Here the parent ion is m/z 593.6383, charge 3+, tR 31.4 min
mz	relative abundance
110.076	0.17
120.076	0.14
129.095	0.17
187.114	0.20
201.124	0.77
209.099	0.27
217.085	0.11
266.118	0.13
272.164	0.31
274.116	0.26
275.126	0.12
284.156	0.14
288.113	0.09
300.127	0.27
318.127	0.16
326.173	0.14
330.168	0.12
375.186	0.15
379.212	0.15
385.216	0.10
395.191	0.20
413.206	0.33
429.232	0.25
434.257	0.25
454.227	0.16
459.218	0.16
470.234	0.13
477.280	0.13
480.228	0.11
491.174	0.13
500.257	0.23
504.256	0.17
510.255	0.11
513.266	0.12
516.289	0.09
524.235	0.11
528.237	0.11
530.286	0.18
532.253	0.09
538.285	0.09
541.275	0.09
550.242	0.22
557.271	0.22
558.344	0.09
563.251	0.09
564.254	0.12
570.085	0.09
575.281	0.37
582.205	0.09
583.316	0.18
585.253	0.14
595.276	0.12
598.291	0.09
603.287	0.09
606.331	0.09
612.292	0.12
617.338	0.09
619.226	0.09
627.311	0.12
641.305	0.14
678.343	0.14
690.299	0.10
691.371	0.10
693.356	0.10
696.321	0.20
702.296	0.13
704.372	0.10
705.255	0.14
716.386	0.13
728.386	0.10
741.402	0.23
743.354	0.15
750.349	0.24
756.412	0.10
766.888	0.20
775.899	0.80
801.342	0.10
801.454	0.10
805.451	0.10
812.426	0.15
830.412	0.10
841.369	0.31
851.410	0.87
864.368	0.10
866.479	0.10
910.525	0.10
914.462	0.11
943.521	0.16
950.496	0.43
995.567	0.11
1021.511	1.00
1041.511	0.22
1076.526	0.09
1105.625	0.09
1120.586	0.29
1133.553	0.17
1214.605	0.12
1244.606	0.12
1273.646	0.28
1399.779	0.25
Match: DITDTLVAVTISEGAHH, probability 0.99
Precursor mass error: +4.7 ppm | Backbone bonds with an ion: 9 of 16 | From protein: Lysosomal Pro-X carboxypeptidase (PRCP, P42785) | Observed mass: 1777.893 Da | Order not shown by the fragments: D1-I2, D4-T5, A8-V9, I11-S12, E13-H16
Assigned peaks:
* 550.242 = y5
* 750.349 = y7
* 851.410 = y8
* 1021.511 = y10
* 1120.586 = y11
* 617.338 = y12 2+
* 775.899 = y15 2+
* 330.168 = b3
* 812.426 = b16 2+
* 275.126 = y2-H2O
* 766.888 = y15-H2O 2+
* 528.237 = b5-H2O
* 201.124 = a2
* 272.164 = AVT internal

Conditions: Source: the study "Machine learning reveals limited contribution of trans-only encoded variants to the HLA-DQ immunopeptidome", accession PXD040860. In terms of species, the sample is from Homo sapiens. Sample details: run type: fraction series; strain: IHW09013; material: HLA-homozygous B lymphoblastoid cells; medium: RPMI with 15% fetal bovine serum and sodium pyruvate; extract: HLA-DQ-bound peptides (SPVL3 antibody affinity eluate); fraction: RP-HPLC fraction 23. No protease was added before measurement. Spectra were acquired on TripleTOF 5600.